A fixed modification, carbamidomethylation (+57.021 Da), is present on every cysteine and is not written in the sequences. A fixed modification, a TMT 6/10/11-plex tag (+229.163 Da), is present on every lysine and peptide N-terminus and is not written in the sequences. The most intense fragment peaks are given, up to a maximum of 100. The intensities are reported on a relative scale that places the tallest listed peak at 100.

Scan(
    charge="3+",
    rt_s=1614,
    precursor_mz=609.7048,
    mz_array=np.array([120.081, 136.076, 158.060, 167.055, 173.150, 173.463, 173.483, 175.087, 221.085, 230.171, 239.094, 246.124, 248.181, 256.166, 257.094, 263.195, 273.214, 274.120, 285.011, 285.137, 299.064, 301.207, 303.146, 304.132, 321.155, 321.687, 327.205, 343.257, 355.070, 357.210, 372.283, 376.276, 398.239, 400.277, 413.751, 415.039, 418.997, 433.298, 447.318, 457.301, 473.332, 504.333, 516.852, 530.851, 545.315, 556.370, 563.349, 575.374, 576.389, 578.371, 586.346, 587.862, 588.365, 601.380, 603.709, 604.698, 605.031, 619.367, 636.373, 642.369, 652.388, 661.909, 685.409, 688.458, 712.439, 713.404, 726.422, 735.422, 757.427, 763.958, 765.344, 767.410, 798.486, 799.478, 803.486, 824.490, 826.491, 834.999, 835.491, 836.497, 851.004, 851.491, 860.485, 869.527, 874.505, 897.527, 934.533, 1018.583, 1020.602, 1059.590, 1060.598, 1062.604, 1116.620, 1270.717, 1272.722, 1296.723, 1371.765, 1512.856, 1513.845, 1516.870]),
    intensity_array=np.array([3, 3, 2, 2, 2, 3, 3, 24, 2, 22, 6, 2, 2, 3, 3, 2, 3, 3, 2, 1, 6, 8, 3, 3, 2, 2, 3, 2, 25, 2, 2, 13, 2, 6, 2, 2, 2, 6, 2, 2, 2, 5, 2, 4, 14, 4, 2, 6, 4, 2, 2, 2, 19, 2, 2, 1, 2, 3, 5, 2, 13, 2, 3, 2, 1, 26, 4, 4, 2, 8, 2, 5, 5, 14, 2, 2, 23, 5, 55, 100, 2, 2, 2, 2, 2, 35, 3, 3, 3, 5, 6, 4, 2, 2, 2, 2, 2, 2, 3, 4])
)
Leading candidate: AVGVFKDFEK (prob. 99%)
PTMs: only the fixed ones | Calculated monoisotopic mass: 1826.0911 Da
Labelled peaks: {"y1": 376.276, "y3": 652.388, "y4": 767.410, "y6 2+": 636.373, "y9 2+": 763.958, "b1": 301.207, "b2": 400.277, "b3": 457.301, "b4": 556.370, "b6 2+": 530.851, "b7 2+": 588.365, "b8 2+": 661.909, "b9 2+": 726.422, "a1": 273.214, "a2": 372.283, "p-H2O 3+": 603.709, "immonium F": 120.081, "intact tag": 230.171}

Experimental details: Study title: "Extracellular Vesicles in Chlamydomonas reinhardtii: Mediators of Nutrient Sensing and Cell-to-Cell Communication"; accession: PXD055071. Sample organism: Chlamydomonas reinhardtii. Sample conditions: material: extracellular vesicles from culture medium. Enzymatic digestion was performed using trypsin. Instrument = Orbitrap Fusion; fragmentation = HCD.